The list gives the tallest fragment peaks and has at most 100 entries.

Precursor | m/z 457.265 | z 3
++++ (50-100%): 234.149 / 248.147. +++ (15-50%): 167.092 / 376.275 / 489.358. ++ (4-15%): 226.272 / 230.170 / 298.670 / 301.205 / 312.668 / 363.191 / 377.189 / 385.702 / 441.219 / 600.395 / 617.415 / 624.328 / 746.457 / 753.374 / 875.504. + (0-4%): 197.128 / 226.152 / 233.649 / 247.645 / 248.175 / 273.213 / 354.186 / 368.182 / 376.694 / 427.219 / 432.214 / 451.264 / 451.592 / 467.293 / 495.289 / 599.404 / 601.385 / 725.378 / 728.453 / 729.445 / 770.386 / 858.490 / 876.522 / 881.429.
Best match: (tmt)-AH(cam)EEQLK(tmt) [fairly high]
Mods: a TMT 6/10/11-plex tag on the N-terminus, carbamidomethylation on H2 and a TMT 6/10/11-plex tag on K7 | Molecular formula: C54[13C]8H102N14[15N]2O18 | Calculated mass: 1368.7767 Da | Cleavages seen: 6 of 6 | From protein: Plectin (PLEC, Q15149) | Residues: 1244-1250 | Protein's organism: Homo sapiens | Observed mass: 1368.773 Da
Ions assigned:
230.170 tag ion
248.147 b2²⁺
273.213 a1
301.205 b1
312.668 b3²⁺
368.182 b4-H2O²⁺
376.275 y1
377.189 b4²⁺
432.214 b5-H2O²⁺
441.219 b5²⁺
451.264 prec-H2O³⁺
451.592 prec-NH3³⁺
467.293 a2
489.358 y2
495.289 b2
599.404 y3-H2O
600.395 y3-NH3
617.415 y3
624.328 b3
725.378 a4
728.453 y4-H2O
746.457 y4
753.374 b4
875.504 y5
881.429 b5

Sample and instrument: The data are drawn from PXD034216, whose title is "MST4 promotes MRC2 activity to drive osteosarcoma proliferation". The sample material stems from Homo sapiens. Experimental condition: strain: SaOS-2; material: osteosarcoma cells; tmt mix: MST4 overexpression and empty vector control, three replicates each. For digestion, trypsin was used. MS/MS on Orbitrap Fusion, fragmentation by HCD.